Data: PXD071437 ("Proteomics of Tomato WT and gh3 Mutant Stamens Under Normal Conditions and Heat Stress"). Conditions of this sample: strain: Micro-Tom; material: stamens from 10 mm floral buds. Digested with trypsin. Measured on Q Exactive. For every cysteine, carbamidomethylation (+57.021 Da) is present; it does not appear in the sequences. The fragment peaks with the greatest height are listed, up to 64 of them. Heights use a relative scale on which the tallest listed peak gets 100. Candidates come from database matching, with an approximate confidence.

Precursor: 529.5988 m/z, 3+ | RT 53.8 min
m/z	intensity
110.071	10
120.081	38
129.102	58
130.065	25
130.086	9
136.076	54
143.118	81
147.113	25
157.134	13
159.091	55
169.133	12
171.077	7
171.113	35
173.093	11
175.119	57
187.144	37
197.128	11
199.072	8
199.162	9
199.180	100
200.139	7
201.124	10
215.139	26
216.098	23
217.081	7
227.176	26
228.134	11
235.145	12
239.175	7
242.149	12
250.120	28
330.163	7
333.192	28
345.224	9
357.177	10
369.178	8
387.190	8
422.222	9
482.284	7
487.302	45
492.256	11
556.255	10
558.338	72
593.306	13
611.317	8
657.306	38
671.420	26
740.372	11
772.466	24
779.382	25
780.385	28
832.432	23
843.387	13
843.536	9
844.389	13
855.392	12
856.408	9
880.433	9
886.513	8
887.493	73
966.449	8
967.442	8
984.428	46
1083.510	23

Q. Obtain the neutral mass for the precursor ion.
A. M = (m/z − 1.00728) × 3 = 1585.775 Da.

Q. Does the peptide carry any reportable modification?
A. No, none.

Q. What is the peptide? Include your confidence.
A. IINYVEDEEHGLR
Estimated confidence: 99%

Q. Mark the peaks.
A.
175.12	y1+ +R
345.22	y3+ +GL
482.28	y4+ +H
611.32	y5+ +E
740.37	y6+ +E
855.39	y7+ +D
984.43	y8+ +E
1083.51	y9+ +V
227.18	b2+ +II
593.31	y5-H2O+
199.18	a2+
110.07	imm. H
136.08	imm. Y